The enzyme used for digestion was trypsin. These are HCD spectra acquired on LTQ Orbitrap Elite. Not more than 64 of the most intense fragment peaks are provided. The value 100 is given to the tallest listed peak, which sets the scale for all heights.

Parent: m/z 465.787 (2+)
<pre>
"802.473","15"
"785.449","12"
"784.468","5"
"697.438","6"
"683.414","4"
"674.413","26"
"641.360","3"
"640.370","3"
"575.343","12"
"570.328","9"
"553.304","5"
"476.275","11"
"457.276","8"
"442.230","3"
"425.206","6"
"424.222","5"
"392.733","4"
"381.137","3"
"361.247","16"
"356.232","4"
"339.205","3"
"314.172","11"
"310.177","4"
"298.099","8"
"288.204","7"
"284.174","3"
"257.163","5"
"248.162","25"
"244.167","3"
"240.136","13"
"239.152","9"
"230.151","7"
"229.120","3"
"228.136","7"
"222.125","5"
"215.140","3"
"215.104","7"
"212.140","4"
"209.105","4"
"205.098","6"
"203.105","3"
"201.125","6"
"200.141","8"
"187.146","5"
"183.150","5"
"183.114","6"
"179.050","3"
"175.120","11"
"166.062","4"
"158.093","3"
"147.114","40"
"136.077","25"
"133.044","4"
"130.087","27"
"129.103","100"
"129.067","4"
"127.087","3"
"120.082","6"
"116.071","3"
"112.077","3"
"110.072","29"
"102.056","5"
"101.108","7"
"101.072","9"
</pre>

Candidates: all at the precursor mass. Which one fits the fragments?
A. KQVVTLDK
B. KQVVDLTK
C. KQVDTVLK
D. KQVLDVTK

B.

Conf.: firm
Identified fragments: imm Q 101.072, a1+ 101.108, y1-H2O+ 129.103, y1-NH3+ 130.087, y1+ 147.114, internal-LT-CO 187.146, internal-QV-CO 200.141, internal-DL-CO 201.125, internal-VD 215.104, internal-LT 215.140, internal-QV 228.136, internal-DL 229.120, y2-H2O+ 230.151, b2-H2O+ 239.152, b2-NH3+ 240.136, y2+ 248.162, b2+ 257.163, internal-VVD 314.172, b3-NH3+ 339.205, b3+ 356.232, y3+ 361.247, b7++ 392.733, internal-QVVD 442.230, parent-NH3++ 457.276, y4+ 476.275, b5-NH3+ 553.304, b5+ 570.328, y5+ 575.343, y6+ 674.413, b6+ 683.414, b7+ 784.468, y7-NH3+ 785.449, y7+ 802.473